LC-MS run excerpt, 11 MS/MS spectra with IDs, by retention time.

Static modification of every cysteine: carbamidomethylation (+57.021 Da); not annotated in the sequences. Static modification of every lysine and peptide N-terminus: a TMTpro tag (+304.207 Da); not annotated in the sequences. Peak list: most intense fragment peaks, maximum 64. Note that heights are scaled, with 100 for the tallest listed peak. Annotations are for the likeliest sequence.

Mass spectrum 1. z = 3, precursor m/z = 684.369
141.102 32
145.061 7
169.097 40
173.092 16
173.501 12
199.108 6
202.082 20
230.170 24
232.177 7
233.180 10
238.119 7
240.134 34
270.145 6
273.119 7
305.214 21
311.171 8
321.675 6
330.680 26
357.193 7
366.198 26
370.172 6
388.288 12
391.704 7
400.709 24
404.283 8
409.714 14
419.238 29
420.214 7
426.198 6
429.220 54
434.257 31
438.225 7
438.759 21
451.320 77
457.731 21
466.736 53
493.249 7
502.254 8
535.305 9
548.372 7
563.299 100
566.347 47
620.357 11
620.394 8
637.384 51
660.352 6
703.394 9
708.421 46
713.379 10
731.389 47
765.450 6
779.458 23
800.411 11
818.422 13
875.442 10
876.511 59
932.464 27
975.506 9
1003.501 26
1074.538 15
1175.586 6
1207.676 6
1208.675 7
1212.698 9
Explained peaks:
| m/z | ion |
|---|---|
| 141.102 | internal-PA-CO |
| 145.061 | internal-SG |
| 169.097 | internal-PA |
| 173.092 | internal-AT |
| 199.108 | internal-TP |
| 202.082 | internal-SGG |
| 240.134 | internal-PAA |
| 270.145 | internal-ATP |
| 273.119 | internal-ASGG |
| 305.214 | intact tag |
| 311.171 | internal-PAAA |
| 370.172 | internal-PASGG |
| 426.198 | internal-PAAAD |
| 434.257 | b1 |
| 438.759 | y6 2+ |
| 451.320 | y1 |
| 535.305 | a2 |
| 563.299 | b2 |
| 566.347 | y2 |
| 620.357 | y3-NH3 |
| 637.384 | y3 |
| 660.352 | b3 |
| 703.394 | a4 |
| 708.421 | y4 |
| 713.379 | b4-H2O |
| 731.389 | b4 |
| 779.458 | y5 |
| 800.411 | b5-H2O |
| 818.422 | b5 |
| 875.442 | b6 |
| 876.511 | y6 |
| 932.464 | b7 |
| 975.506 | a8 |
| 1003.501 | b8 |
| 1074.538 | b9 |
| 1175.586 | b10 |
Proposed peptides: {"EEPASGGAATPAAADK": 0.99}
Protein match: Myristoylated alanine-rich C-kinase substrate (Marcks, P30009) | Species: Rattus norvegicus

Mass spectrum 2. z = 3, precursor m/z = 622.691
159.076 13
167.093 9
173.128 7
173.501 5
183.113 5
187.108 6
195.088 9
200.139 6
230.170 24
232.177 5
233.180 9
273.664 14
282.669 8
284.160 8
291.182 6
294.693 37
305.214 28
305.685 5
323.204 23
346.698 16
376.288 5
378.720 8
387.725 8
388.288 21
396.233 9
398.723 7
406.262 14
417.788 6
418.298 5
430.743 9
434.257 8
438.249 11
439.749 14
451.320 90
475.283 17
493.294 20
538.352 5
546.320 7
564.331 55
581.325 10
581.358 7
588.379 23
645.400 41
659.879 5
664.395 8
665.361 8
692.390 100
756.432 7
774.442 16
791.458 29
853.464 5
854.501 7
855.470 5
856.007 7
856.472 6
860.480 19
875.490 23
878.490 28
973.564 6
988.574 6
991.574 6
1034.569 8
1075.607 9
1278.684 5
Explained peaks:
| m/z | ion |
|---|---|
| 159.076 | internal-SA |
| 167.093 | internal-GH-CO |
| 187.108 | internal-VS |
| 195.088 | internal-GH |
| 294.693 | y2 2+ |
| 305.214 | intact tag |
| 323.204 | y3 2+ |
| 378.720 | y4-H2O 2+ |
| 387.725 | y4 2+ |
| 406.262 | b1 |
| 438.249 | y5 2+ |
| 451.320 | y1 |
| 475.283 | b2-H2O |
| 493.294 | b2 |
| 546.320 | b3-H2O |
| 564.331 | b3 |
| 588.379 | y2 |
| 645.400 | y3 |
| 664.395 | a4 |
| 692.390 | b4 |
| 756.432 | y4-H2O |
| 774.442 | y4 |
| 791.458 | b5 |
| 860.480 | b6-H2O |
| 875.490 | y5 |
| 878.490 | b6 |
| 973.564 | b7-H2O |
| 988.574 | y6 |
| 991.574 | b7 |
| 1075.607 | y7 |
| 1278.684 | b10 |
Proposed peptides: {"TSAQVSLTEGHK": 0.99}

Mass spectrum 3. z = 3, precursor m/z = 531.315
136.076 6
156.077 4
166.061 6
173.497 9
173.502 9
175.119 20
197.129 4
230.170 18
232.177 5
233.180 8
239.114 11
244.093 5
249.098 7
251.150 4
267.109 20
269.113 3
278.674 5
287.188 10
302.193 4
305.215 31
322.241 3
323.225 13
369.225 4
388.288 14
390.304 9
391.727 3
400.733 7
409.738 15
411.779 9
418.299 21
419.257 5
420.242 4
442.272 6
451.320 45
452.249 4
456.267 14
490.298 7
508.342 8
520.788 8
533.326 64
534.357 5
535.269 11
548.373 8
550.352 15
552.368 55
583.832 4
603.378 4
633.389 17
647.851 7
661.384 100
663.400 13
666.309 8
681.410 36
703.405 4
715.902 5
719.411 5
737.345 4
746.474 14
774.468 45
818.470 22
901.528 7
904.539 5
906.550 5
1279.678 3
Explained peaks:
| m/z | ion |
|---|---|
| 239.114 | internal-HE-CO |
| 244.093 | internal-DQ |
| 249.098 | internal-HE-H2O |
| 251.150 | internal-IH |
| 267.109 | internal-HE |
| 305.215 | intact tag |
| 390.304 | a1 |
| 400.733 | y4-H2O 2+ |
| 409.738 | y4 2+ |
| 418.299 | b1 |
| 451.320 | y1 |
| 456.267 | b5 2+ |
| 520.788 | b6 2+ |
| 533.326 | b2 |
| 534.357 | y2-H2O |
| 552.368 | y2 |
| 633.389 | a3 |
| 661.384 | b3 |
| 663.400 | y3-H2O |
| 681.410 | y3 |
| 746.474 | a4 |
| 774.468 | b4 |
| 818.470 | y4 |
Proposed peptides: {"LDQIHETK": 0.99}
Protein match: Rab-like protein 3 (Rabl3, A0A8I5ZPU0) | Species: Rattus norvegicus

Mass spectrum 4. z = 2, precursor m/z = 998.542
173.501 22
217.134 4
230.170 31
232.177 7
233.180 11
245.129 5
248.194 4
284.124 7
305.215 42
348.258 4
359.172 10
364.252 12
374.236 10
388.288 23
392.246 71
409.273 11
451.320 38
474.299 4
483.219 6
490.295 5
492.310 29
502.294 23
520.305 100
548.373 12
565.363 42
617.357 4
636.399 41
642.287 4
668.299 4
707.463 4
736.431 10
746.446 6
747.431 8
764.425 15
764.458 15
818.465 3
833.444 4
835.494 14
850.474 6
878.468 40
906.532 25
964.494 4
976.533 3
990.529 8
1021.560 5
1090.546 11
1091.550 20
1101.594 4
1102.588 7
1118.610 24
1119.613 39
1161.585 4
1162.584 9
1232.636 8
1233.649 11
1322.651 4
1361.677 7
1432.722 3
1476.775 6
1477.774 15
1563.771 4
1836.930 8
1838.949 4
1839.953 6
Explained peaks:
| m/z | ion |
|---|---|
| 217.134 | internal-PF-CO |
| 245.129 | internal-PF |
| 284.124 | internal-PDA |
| 305.215 | intact tag |
| 359.172 | internal-PFN |
| 364.252 | a1 |
| 392.246 | b1 |
| 451.320 | y1 |
| 483.219 | internal-PDAAQ |
| 492.310 | a2 |
| 502.294 | b2-H2O |
| 520.305 | b2 |
| 565.363 | y2 |
| 617.357 | b3 |
| 636.399 | y3 |
| 642.287 | internal-PFNPDA |
| 736.431 | a4 |
| 746.446 | y4-H2O |
| 747.431 | y4-NH3 |
| 764.425 | b4 |
| 764.458 | y4 |
| 818.465 | y5-NH3 |
| 835.494 | y5 |
| 850.474 | a5 |
| 878.468 | b5 |
| 906.532 | y6 |
| 1021.560 | y7 |
| 1090.546 | b7 |
| 1101.594 | y8-NH3 |
| 1118.610 | y8 |
| 1161.585 | b8 |
| 1476.775 | y11 |
Proposed peptides: {"SQPFNPDAAQANK": 0.99}
Protein match: Rap guanine nucleotide exchange factor 4 (Rapgef4, Q9Z1C7) | Species: Rattus norvegicus

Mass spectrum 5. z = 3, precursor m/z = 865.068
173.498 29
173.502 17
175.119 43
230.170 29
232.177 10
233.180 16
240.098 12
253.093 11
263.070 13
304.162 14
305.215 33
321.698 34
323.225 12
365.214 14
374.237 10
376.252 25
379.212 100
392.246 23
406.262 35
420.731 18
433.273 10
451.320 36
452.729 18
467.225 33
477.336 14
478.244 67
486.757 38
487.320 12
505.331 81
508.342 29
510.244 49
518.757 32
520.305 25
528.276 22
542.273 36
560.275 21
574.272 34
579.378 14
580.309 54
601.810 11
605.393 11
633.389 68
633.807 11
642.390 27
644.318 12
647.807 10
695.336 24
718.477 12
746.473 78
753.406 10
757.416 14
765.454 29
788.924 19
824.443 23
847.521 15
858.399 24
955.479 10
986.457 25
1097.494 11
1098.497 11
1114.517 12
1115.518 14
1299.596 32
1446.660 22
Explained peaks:
| m/z | ion |
|---|---|
| 175.119 | y1 |
| 253.093 | internal-HD |
| 263.070 | internal-DM[+15.9949] |
| 304.162 | y2 |
| 305.215 | intact tag |
| 321.698 | b3 2+ |
| 379.212 | b4 2+ |
| 406.262 | b1 |
| 452.729 | b5 2+ |
| 467.225 | y3 |
| 477.336 | a2 |
| 487.320 | b2-H2O |
| 505.331 | b2 |
| 510.244 | b6 2+ |
| 574.272 | b7 2+ |
| 580.309 | y4 |
| 642.390 | b3 |
| 647.807 | b8 2+ |
| 695.336 | y5 |
| 757.416 | b4 |
| 858.399 | y6 |
| 955.479 | b6-CH4SO |
| 986.457 | y7 |
| 1097.494 | y8-NH3 |
| 1098.497 | y8-NH3 isotope |
| 1114.517 | y8 |
| 1115.518 | y8 isotope |
| 1299.596 | y10 |
| 1446.660 | y11 |
Proposed peptides: {"TVHDM[+15.9949]DQFGQQQYDIYER": 0.99}
Protein match: Plakophilin 4 (Pkp4, F1M2K6) | Species: Rattus norvegicus

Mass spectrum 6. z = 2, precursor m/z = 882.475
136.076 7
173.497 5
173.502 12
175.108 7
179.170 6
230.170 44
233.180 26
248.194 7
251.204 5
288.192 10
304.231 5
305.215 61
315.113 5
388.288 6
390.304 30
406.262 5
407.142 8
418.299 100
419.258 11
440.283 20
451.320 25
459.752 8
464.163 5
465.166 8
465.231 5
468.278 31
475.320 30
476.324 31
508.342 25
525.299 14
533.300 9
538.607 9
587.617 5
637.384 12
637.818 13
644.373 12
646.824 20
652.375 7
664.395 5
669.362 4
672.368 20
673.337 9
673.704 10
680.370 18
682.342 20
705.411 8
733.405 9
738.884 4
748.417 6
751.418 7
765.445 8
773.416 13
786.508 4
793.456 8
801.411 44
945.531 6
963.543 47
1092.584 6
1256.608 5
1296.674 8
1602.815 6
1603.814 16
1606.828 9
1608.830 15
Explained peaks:
| m/z | ion |
|---|---|
| 136.076 | Imm-Y |
| 305.215 | intact tag |
| 440.283 | a1 |
| 451.320 | y1 |
| 468.278 | b1 |
| 508.342 | y2 |
| 525.299 | b2 |
| 637.384 | y3 |
| 644.373 | a3 |
| 672.368 | b3 |
| 748.417 | y4-NH3 |
| 765.445 | y4 |
| 773.416 | a4 |
| 801.411 | b4 |
| 945.531 | y6-H2O |
| 963.543 | y6 |
| 1092.584 | y7 |
| 1256.608 | b8 |
| 1296.674 | y9 |
Proposed peptides: {"YGFEPTQEGK": 0.99}

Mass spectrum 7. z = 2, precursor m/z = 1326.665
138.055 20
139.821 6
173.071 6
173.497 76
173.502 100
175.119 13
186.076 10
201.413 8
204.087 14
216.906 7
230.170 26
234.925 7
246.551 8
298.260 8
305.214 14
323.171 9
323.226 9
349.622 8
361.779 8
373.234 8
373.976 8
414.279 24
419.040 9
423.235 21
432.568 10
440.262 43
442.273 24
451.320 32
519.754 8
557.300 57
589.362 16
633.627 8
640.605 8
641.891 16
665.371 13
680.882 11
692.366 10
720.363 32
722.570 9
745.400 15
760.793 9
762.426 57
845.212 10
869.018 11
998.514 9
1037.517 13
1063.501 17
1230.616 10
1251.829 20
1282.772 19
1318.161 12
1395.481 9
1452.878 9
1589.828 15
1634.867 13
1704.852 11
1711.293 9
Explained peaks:
| m/z | ion |
|---|---|
| 175.119 | y1 |
| 305.214 | intact tag |
| 323.171 | internal-PPQ |
| 414.279 | a1 |
| 423.235 | y4-NH3 |
| 440.262 | y4 |
| 442.273 | b1 |
| 557.300 | b2 |
| 665.371 | y6 |
| 692.366 | a3 |
| 720.363 | b3 |
| 745.400 | y7-NH3 |
| 762.426 | y7 |
| 1063.501 | b6 |
| 1318.161 | precursor-NH3 2+ |
| 1589.828 | y16 |
| 1704.852 | y17 |
Proposed peptides: {"HDYVEDSSEGGLSPLPPQPPAR": 0.90}
Protein match: Protein bassoon (Bsn, O88778) | Species: Rattus norvegicus

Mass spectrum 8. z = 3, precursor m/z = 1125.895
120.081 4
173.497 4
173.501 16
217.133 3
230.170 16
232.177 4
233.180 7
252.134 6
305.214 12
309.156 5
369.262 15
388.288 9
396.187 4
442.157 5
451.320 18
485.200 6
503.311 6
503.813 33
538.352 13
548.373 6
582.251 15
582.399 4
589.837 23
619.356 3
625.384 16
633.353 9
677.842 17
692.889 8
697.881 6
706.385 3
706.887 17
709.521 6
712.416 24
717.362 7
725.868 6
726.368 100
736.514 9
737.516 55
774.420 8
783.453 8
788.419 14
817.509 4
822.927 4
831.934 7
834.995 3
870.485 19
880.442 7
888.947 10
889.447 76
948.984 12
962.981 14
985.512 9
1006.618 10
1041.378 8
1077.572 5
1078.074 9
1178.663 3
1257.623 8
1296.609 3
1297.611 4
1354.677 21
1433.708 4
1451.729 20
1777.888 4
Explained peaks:
| m/z | ion |
|---|---|
| 120.081 | Imm-F |
| 252.134 | internal-PPG |
| 305.214 | intact tag |
| 309.156 | internal-PPGG |
| 369.262 | b1 2+ |
| 396.187 | internal-PPGGS |
| 442.157 | internal-PGDGD |
| 451.320 | y1 |
| 485.200 | internal-SFYS |
| 503.813 | b4 2+ |
| 538.352 | y2 |
| 589.837 | b6 2+ |
| 625.384 | y3 |
| 633.353 | b7 2+ |
| 677.842 | y12 2+ |
| 697.881 | b8-H2O 2+ |
| 706.887 | b8 2+ |
| 709.521 | a1 |
| 712.416 | y4 |
| 717.362 | y13-H2O 2+ |
| 726.368 | y13 2+ |
| 737.516 | b1 |
| 783.453 | y5 |
| 788.419 | b9 2+ |
| 822.927 | b10-H2O 2+ |
| 831.934 | b10 2+ |
| 870.485 | y6 |
| 880.442 | b11-H2O 2+ |
| 889.447 | b11 2+ |
| 962.981 | b12 2+ |
| 985.512 | y7 |
| 1006.618 | b4 |
| 1178.663 | b6 |
| 1257.623 | y11 |
| 1354.677 | y12 |
| 1433.708 | y13-H2O |
| 1451.729 | y13 |
| 1777.888 | b11 |
Proposed peptides: {"KPGDGDSFYSDFPPGGSADSASSSK": 0.99}

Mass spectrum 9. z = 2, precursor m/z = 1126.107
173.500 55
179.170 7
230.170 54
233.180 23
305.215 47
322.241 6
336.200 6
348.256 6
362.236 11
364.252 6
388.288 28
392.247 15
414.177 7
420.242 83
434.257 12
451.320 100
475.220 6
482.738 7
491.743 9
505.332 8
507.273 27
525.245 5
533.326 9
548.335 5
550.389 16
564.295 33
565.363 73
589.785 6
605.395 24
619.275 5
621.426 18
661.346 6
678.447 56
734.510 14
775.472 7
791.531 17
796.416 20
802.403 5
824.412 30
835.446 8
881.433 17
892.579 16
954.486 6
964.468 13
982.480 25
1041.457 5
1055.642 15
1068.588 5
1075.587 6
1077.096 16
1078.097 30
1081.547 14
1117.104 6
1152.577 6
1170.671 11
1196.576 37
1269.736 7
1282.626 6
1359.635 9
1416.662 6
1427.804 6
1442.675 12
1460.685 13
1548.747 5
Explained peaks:
| m/z | ion |
|---|---|
| 305.215 | intact tag |
| 392.247 | a1 |
| 420.242 | b1 |
| 451.320 | y1 |
| 507.273 | b2 |
| 548.335 | y2-NH3 |
| 564.295 | b3 |
| 565.363 | y2 |
| 661.346 | b4 |
| 678.447 | y3 |
| 791.531 | y4 |
| 796.416 | a5 |
| 824.412 | b5 |
| 881.433 | b6 |
| 892.579 | y5 |
| 954.486 | a7 |
| 964.468 | b7-H2O |
| 982.480 | b7 |
| 1055.642 | y6 |
| 1081.547 | b8 |
| 1117.104 | precursor-H2O 2+ |
| 1170.671 | y7 |
| 1196.576 | b9 |
| 1269.736 | y8 |
| 1359.635 | b10 |
| 1427.804 | y10 |
| 1442.675 | b11-H2O |
| 1460.685 | b11 |
Proposed peptides: {"DSGPYGTVDYTIINK": 0.99}

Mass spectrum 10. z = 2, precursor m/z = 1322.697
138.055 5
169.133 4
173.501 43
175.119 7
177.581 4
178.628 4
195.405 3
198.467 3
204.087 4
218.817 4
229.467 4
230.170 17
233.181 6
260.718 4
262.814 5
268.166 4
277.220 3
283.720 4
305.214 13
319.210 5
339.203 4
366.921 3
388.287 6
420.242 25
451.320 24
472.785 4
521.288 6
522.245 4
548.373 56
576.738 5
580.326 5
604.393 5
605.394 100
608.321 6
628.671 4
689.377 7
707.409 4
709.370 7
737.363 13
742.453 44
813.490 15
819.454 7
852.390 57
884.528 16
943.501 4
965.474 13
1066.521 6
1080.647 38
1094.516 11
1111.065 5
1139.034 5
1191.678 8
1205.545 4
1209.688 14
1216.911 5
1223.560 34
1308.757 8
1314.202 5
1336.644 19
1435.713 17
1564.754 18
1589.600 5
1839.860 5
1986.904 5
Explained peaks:
| m/z | ion |
|---|---|
| 268.166 | internal-PVA |
| 305.214 | intact tag |
| 339.203 | internal-PVAA |
| 420.242 | b1 |
| 451.320 | y1 |
| 521.288 | b2 |
| 548.373 | y2 |
| 580.326 | a3 |
| 605.394 | y3 |
| 608.321 | b3 |
| 709.370 | a4 |
| 737.363 | b4 |
| 742.453 | y4 |
| 813.490 | y5 |
| 852.390 | b5 |
| 884.528 | y6 |
| 965.474 | b6 |
| 1066.521 | a7 |
| 1080.647 | y8 |
| 1094.516 | b7 |
| 1191.678 | y9-H2O |
| 1205.545 | b8-H2O |
| 1209.688 | y9 |
| 1223.560 | b8 |
| 1308.757 | y10 |
| 1336.644 | b9 |
| 1435.713 | b10 |
| 1564.754 | b11 |
Proposed peptides: {"DTSEDIEELVEPVAAHGPK": 0.99}
Protein match: 26S proteasome non-ATPase regulatory subunit 1 (Psmd1, O88761) | Species: Rattus norvegicus

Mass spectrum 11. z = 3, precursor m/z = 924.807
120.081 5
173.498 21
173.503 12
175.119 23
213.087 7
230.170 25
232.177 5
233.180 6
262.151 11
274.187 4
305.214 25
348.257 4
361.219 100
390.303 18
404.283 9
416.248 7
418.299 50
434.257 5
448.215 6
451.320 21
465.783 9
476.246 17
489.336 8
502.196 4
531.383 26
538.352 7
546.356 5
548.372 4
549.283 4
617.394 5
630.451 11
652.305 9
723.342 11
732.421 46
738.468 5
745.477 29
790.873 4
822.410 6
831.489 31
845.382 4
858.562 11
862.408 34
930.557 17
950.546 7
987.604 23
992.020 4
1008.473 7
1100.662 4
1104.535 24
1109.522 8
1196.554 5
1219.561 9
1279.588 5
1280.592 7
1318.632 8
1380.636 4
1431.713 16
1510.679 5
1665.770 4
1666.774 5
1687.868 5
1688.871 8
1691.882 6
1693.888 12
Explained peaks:
| m/z | ion |
|---|---|
| 120.081 | Imm-F |
| 175.119 | y1 |
| 262.151 | y2 |
| 305.214 | intact tag |
| 390.303 | a1 |
| 418.299 | b1 |
| 448.215 | y4 |
| 489.336 | b2 |
| 546.356 | b3 |
| 617.394 | b4 |
| 652.305 | y6 |
| 723.342 | y7 |
| 732.421 | b5 |
| 822.410 | y8 |
| 831.489 | b6 |
| 930.557 | b7 |
| 1008.473 | y10 |
| 1100.662 | b9 |
| 1109.522 | y11 |
| 1196.554 | y12 |
| 1279.588 | y13-H2O |
| 1280.592 | y13-H2O isotope |
| 1380.636 | y14-CH4SO |
| 1665.770 | y17-CH4SO |
| 1666.774 | y17-CH4SO isotope |
Proposed peptides: {"LAGADVVLGVEM[+15.9949]TSTGEVAGFGESR": 0.99}
Protein match: Multifunctional protein CAD (Cad, A0A8I5ZMM2) | Species: Rattus norvegicus

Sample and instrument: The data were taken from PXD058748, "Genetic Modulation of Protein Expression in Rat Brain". Sample origin: Rattus norvegicus. Recorded for this sample: material: whole brain. Digestion of the proteins employed trypsin. The fragmentation method was HCD, and the measurements were made on Orbitrap Fusion.